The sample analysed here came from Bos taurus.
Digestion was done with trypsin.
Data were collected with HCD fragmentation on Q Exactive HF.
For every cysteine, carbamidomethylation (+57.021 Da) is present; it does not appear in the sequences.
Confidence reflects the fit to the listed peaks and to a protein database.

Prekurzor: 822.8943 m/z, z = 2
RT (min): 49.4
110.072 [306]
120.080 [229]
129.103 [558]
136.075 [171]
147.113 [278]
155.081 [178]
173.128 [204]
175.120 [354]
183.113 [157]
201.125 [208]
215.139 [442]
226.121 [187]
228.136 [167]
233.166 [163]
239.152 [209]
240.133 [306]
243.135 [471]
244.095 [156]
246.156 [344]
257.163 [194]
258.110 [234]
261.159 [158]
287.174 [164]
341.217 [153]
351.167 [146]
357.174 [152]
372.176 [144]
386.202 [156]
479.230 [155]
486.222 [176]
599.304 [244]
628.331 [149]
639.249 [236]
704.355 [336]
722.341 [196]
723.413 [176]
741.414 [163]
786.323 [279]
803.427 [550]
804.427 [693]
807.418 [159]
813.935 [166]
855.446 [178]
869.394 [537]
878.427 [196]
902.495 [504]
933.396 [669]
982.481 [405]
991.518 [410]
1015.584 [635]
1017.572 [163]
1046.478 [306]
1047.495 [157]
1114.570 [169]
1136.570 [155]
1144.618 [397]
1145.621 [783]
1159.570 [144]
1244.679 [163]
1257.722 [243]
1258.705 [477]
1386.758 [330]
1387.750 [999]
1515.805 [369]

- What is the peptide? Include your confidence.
  * LEENLIFFCQM(+15.99)GK (secure)

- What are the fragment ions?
  147.113 is y1, 351.167 is y3, 479.230 is y4, 639.249 is y5, 786.323 is y6, 933.396 is y7, 1046.478 is y8, 1159.570 is y9, 243.135 is b2, 372.176 is b3, 486.222 is b4, 599.304 is b5, 129.103 is y1-H2O, 287.174 is y3-CH4SO, 869.394 is y7-CH4SO, 982.481 is y8-CH4SO, 215.139 is a2, 341.217 is NLI internal, 357.174 is ENL internal, 120.080 is imm F

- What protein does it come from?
  Thiosulfate sulfurtransferase like domain containing 1 (TSTD1, F1MW03), residues 92 to 104.

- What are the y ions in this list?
  y1, y3, y4, y5, y6, y7, y8 and y9.